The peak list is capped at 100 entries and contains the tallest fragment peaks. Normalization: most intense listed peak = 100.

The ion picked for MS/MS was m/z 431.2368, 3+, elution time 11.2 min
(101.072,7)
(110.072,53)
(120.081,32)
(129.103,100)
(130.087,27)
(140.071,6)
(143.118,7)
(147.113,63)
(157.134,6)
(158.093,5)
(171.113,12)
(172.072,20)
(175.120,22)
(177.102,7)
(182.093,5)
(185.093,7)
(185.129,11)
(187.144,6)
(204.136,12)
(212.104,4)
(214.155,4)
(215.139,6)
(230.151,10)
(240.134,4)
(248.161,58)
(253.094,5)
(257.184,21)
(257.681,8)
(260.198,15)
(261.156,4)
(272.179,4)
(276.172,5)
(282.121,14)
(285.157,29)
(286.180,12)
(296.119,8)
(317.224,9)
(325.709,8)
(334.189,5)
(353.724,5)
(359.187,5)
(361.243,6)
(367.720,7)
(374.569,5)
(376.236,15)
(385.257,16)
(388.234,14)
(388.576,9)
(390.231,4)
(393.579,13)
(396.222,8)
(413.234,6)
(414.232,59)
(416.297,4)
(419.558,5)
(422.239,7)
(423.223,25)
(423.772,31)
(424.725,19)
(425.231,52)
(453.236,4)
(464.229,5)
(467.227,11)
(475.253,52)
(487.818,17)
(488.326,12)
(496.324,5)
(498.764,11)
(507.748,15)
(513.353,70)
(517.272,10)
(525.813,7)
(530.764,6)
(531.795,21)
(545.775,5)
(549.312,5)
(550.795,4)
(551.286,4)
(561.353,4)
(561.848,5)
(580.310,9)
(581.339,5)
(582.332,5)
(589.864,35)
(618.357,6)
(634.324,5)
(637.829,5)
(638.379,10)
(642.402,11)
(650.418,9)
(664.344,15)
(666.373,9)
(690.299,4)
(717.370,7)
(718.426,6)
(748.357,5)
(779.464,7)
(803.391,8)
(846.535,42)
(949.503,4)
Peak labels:
mz,ion
101.072,a1
129.103,y1-H2O
130.087,y1-NH3
147.113,y1
212.104,b2-H2O
260.198,y2
424.725,y7++
425.231,precursor-H2O+++
464.229,b8-H2O++
475.253,y8++
507.748,b9-H2O++
531.795,y9++
949.503,y8
Putative peptide: QTLTSREESLK
Reliability: very strong
PTMs: none
Precursor mass error: +8.2 ppm
Explained intensity: 27%
Backbone bonds with an ion: 5 of 10
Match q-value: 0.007
Source protein: RND efflux system, outer membrane protein, NodT family (DVU_0062, Q72G01)
Position in protein: 191-201
Organism: Nitratidesulfovibrio vulgaris
Neutral mass: 1290.689 Da
Probably mixed in: LGFKPVHPIRK (3+, m/z 431.28): b2 171.113, y3 416.297, y4 513.353, b6 642.402, b7 779.464, y7 846.535

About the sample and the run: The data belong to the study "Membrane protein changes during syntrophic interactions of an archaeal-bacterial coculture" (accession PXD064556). Species listed for the study: Nitratidesulfovibrio vulgaris str. Hildenborough and Methanococcus maripaludis S2. The enzyme used for digestion was trypsin. Which instrument and fragmentation? Orbitrap Exploris 480 and HCD.